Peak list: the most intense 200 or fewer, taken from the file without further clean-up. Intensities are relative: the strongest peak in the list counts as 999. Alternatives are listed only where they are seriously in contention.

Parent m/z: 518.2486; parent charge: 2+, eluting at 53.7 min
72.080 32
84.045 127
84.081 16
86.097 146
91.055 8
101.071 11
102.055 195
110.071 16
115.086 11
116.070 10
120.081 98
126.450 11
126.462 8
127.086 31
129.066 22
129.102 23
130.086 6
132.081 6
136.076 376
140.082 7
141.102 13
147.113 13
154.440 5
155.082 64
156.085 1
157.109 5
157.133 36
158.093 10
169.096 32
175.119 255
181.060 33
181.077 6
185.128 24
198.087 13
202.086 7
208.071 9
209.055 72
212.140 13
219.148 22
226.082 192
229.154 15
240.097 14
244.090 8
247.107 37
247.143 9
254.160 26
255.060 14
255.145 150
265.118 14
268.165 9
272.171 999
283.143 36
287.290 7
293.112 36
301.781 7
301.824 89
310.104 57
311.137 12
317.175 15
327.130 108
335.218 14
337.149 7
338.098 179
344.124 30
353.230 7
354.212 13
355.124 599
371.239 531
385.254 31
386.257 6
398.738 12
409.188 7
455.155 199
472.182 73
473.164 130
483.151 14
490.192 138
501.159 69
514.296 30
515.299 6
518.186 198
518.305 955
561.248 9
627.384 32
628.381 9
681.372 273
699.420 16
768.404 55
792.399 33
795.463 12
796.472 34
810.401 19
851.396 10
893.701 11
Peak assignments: V immonium (72.080); a1 (84.045); Q immonium (101.071); E immonium (102.055); F immonium (120.081); Y immonium (136.076); y1-H2O (157.109); y1-NH3 (158.093); y1 (175.119); a2 (198.087); b2-H2O (208.071); b2-NH3 (209.055); int FV-CO (219.148); b2 (226.082); int NE (244.090); int FV (247.143); y2-H2O (254.160); y2-NH3 (255.145); int EY-CO (265.118); y2 (272.171); int YF-CO (283.143); int EY (293.112); int YF (311.137); a3 (327.130); b3-NH3 (338.098); y3-H2O (353.230); y3-NH3 (354.212); b3 (355.124); y3 (371.239); b4-NH3 (501.159); y5 (681.372); y6-H2O (792.399)
Candidate sequences:
1. [Gln->pyro-Glu]-QNEYFVPR (very strong, 99%)
Mods: cyclisation to pyroglutamate on the N-terminus; Mass error: +0.5 ppm; Explained intensity: 61%; Backbone bonds with an ion: 5 of 7; Protein: Transcription factor RfeG (SMACR_05387, A0A8S8ZQR4); Position in protein: 20-27; Measured neutral mass: 1034.483 Da

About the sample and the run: organism=Sordaria macrospora. Sample conditions: strain: R19027 (wild type); genotype: wild type; genome: PRJNA391581; material: mycelium; time: 7 days; medium: BMM liquid medium; method: trypsin digestion, pH 8. Proteins were digested with trypsin.